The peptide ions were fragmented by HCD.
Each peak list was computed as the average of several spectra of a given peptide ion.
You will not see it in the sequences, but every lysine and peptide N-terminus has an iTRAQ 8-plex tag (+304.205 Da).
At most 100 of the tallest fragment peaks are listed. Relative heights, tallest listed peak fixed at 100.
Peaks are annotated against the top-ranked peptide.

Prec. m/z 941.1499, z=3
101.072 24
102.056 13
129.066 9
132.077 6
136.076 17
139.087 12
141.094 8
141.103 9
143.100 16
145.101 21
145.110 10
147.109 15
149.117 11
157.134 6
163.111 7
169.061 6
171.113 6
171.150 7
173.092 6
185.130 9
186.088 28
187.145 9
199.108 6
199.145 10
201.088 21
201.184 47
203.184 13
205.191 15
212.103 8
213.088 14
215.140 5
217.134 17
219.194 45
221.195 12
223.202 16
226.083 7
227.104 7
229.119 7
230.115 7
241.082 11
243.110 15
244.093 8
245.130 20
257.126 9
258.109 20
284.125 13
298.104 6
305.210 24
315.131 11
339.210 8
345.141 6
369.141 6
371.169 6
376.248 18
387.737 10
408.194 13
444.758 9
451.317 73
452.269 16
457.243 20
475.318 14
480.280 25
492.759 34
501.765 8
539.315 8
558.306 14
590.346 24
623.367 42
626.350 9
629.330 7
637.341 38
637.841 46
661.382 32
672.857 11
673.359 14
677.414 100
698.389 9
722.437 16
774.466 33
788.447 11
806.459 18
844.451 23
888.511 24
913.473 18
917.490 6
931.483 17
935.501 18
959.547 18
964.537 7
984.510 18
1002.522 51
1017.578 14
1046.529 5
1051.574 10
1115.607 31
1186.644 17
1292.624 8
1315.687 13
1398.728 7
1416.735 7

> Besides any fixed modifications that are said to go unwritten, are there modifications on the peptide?
No, nothing to report.

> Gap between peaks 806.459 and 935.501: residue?
The distance between the peaks is 129.042, which fits the residue mass of glutamate (E), 129.043.

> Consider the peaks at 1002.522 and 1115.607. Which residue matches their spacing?
The spacing of 113.085 matches leucine or isoleucine (L/I), whose residue mass is 113.084.

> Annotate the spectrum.
677.41,y3
451.32,y1
1002.52,b7
1115.61,b8
101.07,imm. Q
305.21,cleaved tag
844.45,b5
935.50,y5
984.51,b7-H2O
913.47,b6-H2O
806.46,y4
1186.64,b9
931.48,b6
102.06,imm. E
1315.69,b10
788.45,y4-H2O
626.35,b3
1292.62,y8
539.32,b2
339.21,y3++
1416.74,b11
1398.73,b11-H2O
917.49,y5-H2O
1046.53,y6-NH3

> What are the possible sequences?
1. FSSAFSALAETLDNQEEPEK (confidence 99%)

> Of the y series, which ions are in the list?
y1, y3, y4, y5 and y8.